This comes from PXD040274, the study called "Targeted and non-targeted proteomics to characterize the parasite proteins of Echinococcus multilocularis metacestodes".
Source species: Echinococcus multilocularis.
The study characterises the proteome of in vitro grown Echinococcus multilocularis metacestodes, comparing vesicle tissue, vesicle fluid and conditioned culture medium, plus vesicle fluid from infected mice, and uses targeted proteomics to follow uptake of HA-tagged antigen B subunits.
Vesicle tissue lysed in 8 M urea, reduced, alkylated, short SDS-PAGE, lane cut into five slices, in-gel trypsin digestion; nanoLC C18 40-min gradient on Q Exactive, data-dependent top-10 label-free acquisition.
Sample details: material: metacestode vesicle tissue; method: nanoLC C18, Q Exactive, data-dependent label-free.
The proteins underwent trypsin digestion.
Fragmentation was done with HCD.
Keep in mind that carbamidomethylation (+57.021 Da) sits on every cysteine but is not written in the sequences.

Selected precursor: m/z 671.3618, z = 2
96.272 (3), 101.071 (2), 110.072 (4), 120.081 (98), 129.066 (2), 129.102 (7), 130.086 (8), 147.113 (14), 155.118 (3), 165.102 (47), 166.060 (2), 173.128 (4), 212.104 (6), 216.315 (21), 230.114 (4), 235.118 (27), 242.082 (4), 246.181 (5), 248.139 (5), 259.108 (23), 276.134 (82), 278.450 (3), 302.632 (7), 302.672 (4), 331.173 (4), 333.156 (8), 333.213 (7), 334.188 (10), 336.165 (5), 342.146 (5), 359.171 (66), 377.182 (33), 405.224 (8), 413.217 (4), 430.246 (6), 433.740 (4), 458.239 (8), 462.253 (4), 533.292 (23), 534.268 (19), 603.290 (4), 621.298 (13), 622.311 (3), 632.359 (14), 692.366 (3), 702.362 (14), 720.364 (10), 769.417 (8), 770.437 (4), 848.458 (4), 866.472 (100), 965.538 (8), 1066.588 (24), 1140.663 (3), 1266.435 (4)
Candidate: FQTVPHVAESVK 99%
Mods: none
Error: +0.1 ppm
Matched intensity: 78%
Precursor neutral mass: 1340.709 Da
Order taken from the database: F1-Q2
Peak assignments: 147.11 = y1 +K | 246.18 = y2 +V | 333.21 = y3 +S | 462.25 = y4 +E | 533.29 = y5 +A | 632.36 = y6 +V | 769.42 = y7 +H | 866.47 = y8 +P | 433.74 = y8²⁺ | 965.54 = y9 +V | 1066.59 = y10 +T | 276.13 = b2 +FQ | 377.18 = b3 +T | 129.10 = y1-H2O | 130.09 = y1-NH3 | 848.46 = y8-H2O | 259.11 = b2-NH3 | 359.17 = b3-H2O | 458.24 = b4-H2O | 248.14 = a2 | 212.10 = int. QT-H2O | 230.11 = int. QT | 235.12 = int. PH | 334.19 = int. VPH | 405.22 = int. PHVA | 534.27 = int. PHVAE | 621.30 = int. PHVAES | 101.07 = imm Q | 110.07 = imm H | 120.08 = imm F